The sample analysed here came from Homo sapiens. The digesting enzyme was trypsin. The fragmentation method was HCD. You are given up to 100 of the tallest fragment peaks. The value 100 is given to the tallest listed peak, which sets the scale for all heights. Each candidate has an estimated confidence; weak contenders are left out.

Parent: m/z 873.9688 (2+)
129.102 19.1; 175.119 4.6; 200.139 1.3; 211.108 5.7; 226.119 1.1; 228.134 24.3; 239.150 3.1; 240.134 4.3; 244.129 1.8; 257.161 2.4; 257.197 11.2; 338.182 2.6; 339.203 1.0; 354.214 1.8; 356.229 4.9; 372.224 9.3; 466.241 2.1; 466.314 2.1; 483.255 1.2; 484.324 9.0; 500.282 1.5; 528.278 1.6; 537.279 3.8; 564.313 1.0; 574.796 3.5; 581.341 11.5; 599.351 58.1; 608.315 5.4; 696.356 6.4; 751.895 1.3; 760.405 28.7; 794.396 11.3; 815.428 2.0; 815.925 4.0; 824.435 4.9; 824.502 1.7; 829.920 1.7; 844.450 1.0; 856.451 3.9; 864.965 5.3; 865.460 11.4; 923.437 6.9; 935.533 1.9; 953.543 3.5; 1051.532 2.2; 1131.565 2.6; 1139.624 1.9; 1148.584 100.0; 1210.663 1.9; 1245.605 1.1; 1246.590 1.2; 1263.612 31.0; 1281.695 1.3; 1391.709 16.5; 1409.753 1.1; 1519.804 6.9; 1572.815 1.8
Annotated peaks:
* 175.119 = y1
* 338.182 = y2
* 466.241 = y3
* 537.279 = y4
* 608.315 = y5
* 794.396 = y6
* 923.437 = y7
* 1051.532 = y8
* 1148.584 = y9
* 574.796 = y9++
* 1263.612 = y10
* 1391.709 = y11
* 696.356 = y11++
* 1519.804 = y12
* 760.405 = y12++
* 824.435 = y13++
* 228.134 = b2
* 356.229 = b3
* 484.324 = b4
* 599.351 = b5
* 824.502 = b7
* 953.543 = b8
* 1139.624 = b9
* 1210.663 = b10
* 1281.695 = b11
* 1409.753 = b12
* 1572.815 = b13
* 1131.565 = y9-NH3
* 1245.605 = y10-H2O
* 1246.590 = y10-NH3
* 751.895 = y12-NH3++
* 815.428 = y13-H2O++
* 815.925 = y13-NH3++
* 211.108 = b2-NH3
* 339.203 = b3-NH3
* 466.314 = b4-H2O
* 581.341 = b5-H2O
* 935.533 = b8-H2O
* 200.139 = a2
* 864.965 = prec-H2O++
* 865.460 = prec-NH3++
* 244.129 = KD internal
* 257.161 = QK internal
* 257.197 = KK internal
* 372.224 = KKD internal
* 500.282 = QKKD internal
Peptide: VQKKDPKEWAAQYR, confident, 99%
PTMs: none | Chemical formula: C79H123N23O22 | Theoretical neutral mass: 1745.9213 Da | Error: +1.0 ppm | Intensity explained: 91% | Source protein: Melanoma-associated antigen D2 (MAGED2, Q9UNF1) | Position in protein: 463-476 | Neutral mass: 1745.923 Da